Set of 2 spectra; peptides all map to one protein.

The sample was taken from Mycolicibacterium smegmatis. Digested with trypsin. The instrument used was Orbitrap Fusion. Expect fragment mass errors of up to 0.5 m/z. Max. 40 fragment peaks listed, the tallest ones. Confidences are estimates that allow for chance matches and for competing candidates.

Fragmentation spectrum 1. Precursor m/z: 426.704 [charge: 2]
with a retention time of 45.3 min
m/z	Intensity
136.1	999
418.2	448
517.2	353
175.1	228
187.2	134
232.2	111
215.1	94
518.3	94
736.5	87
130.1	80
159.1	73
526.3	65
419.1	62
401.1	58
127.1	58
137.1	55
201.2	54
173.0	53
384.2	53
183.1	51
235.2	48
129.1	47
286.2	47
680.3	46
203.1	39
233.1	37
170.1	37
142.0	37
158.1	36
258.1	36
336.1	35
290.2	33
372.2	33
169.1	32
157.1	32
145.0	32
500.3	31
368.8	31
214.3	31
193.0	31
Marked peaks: 175.1 -> y1 +R, 232.2 -> y2 +G, 517.2 -> y4 +VW, 680.3 -> y5 +Y, 173.0 -> b2 +DG, 336.1 -> b3 +Y, 157.1 -> y1-H2O, 158.1 -> y1-NH3, 215.1 -> y2-NH3, 401.1 -> y3-NH3, 500.3 -> y4-NH3, 145.0 -> a2, 136.1 -> imm Y, 159.1 -> imm W, 518.3 -> y4 isotope
Best match: DGYVWGR [firm]

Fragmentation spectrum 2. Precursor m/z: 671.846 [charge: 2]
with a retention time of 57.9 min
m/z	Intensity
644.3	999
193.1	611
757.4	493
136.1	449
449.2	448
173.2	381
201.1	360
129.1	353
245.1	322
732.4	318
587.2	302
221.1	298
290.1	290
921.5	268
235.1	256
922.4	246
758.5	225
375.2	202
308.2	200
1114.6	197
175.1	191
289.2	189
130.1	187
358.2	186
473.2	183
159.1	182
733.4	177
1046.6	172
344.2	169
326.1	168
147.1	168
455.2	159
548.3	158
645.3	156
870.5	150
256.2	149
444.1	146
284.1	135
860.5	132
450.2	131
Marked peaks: 175.1 -> y1 +R, 375.2 -> y3 +VT, 587.2 -> y5 +PD, 644.3 -> y6 +G, 757.4 -> y7 +I, 870.5 -> y8 +L, 1114.6 -> y10 +DE, 344.2 -> b3 +EVD, 473.2 -> b4 +E, 358.2 -> y3-NH3, 326.1 -> b3-H2O, 455.2 -> b4-H2O, 201.1 -> a2, 645.3 -> y6 isotope, 758.5 -> y7 isotope
Best match: EVDELIGPDVTR [firm]

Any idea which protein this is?
Peptidase M20 (MSMEG_4200, A0QZZ1).

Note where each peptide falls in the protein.
DGYVWGR (107-113), EVDELIGPDVTR (334-345).

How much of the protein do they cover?
A total of 19 of 444 residues (4%).